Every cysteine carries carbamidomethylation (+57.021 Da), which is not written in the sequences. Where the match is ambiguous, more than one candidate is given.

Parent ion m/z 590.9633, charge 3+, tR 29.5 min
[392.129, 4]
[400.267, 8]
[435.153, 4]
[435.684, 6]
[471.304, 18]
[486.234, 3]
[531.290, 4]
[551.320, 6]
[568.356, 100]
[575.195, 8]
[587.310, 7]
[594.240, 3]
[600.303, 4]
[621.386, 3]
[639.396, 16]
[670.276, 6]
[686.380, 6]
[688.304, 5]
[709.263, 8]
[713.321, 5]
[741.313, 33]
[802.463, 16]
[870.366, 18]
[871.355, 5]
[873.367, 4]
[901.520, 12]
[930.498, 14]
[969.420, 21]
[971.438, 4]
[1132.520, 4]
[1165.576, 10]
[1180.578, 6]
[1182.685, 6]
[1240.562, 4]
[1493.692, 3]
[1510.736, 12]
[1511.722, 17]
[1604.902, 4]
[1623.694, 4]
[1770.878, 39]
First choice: FLAQADAEVYAPAKPR, carrying an aluminium ion in place of three protons (+23.958 Da) at an undetermined site
Assignment confidence: 90%
Species: Flavobacterium johnsoniae | Observed mass: 1769.868 Da
Labelled peaks: y3 (400.267), y4 (471.304), b5 (531.290), y5-NH3 (551.320), y5 (568.356), y6 (639.396), b6 (670.276), a7 (713.321), b7 (741.313), y7 (802.463), b8 (870.366), y8 (901.520), b9 (969.420), y14-NH3 (1493.692), y14 (1510.736), p (1770.878)

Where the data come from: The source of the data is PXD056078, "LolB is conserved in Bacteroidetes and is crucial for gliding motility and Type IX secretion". The biological source of the sample is Flavobacterium johnsoniae. Cleavage enzyme: trypsin. Run on timsTOF Pro.